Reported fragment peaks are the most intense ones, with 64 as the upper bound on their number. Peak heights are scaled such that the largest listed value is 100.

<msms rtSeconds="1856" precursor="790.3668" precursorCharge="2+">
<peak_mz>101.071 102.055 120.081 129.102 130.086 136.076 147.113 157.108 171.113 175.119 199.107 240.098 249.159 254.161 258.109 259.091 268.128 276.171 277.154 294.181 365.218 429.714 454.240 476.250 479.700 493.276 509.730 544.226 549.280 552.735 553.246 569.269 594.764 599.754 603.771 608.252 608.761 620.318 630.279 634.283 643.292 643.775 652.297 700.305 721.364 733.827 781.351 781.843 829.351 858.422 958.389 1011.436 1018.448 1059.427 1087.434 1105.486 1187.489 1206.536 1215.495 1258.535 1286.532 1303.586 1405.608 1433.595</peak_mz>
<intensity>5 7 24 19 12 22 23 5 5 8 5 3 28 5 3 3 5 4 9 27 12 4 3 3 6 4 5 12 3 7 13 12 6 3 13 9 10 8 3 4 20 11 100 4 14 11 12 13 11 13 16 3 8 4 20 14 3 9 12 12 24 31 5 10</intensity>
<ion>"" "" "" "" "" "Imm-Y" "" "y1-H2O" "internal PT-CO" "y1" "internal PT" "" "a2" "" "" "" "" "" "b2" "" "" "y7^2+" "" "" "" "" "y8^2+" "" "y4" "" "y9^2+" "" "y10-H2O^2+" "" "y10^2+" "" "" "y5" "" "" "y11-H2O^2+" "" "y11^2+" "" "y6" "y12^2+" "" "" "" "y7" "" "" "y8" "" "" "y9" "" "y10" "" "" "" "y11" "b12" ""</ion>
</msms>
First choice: LYPTSC(+57.02)HTAC(+57.02)TLR
Chance of being right: 0.90
Elemental formula: C66H106N20O21S2 | Share of listed intensity explained: 48% | Backbone bonds with an ion: 10 of 12 | Source protein: Lactadherin (MFGE8, Q08431) | Taxon: Homo sapiens | Residues the ladder does not order: C10-L12

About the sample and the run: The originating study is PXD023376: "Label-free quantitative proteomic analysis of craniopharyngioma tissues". The sample derives from Homo sapiens. Conditions of this sample: material: tumor tissue; clinical group: adamantinomatous craniopharyngioma. Enzyme used for proteolysis: trypsin. The instrument was Q Exactive Plus, and the fragmentation method was HCD.